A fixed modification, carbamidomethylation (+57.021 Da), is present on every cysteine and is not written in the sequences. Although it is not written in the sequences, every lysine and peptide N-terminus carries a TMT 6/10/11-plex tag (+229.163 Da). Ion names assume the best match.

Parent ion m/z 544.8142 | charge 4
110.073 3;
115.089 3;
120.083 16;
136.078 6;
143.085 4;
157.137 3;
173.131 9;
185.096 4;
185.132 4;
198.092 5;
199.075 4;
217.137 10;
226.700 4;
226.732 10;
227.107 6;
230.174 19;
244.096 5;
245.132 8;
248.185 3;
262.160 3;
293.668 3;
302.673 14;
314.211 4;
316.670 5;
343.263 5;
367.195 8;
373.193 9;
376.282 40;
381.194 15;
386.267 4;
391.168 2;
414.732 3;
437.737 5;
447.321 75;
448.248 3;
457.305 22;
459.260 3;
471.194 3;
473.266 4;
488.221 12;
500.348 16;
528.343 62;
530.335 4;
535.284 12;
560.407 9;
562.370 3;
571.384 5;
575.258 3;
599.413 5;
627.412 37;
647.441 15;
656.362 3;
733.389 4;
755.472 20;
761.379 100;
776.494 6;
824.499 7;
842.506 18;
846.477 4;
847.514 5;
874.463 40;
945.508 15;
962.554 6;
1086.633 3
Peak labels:
376.282 → y1 +K
447.321 → y2 +A
560.407 → y3 +I
647.441 → y4 +S
847.514 → y6 +AE
962.554 → y7 +D
343.263 → b1 +L
457.305 → b2 +N
528.343 → b3 +A
627.412 → b4 +V
755.472 → b5 +Q
842.506 → b6 +S
1086.633 → b8 +PF
473.266 → y7-NH3++
824.499 → b6-H2O
500.348 → a3
599.413 → a4
157.137 → IA-CO internal
185.096 → SP internal
185.132 → IA internal
217.137 → PF-CO internal
244.096 → QD internal
245.132 → PF internal
373.193 → PFQ internal
391.168 → FQD internal
488.221 → PFQD internal
120.083 → Imm-F
230.174 → whole tag
Suggested sequence: LNAVQSPFQDAESIAK
How sure: 99%
Alternatives: none
Elemental formula: C91[13C]8H160N22[15N]2O30; Monoisotopic mass: 2175.1941 Da; Mass error: +15.4 ppm; Backbone bonds with an ion: 13 of 15; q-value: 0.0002; Neutral mass: 2175.228 Da

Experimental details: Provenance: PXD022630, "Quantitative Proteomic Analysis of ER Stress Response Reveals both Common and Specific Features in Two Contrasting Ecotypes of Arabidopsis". Sample species: Arabidopsis thaliana. Sample details: material: whole seedlings. The digest was prepared with trypsin. The instrument in this experiment was Q Exactive; ions were fragmented by HCD.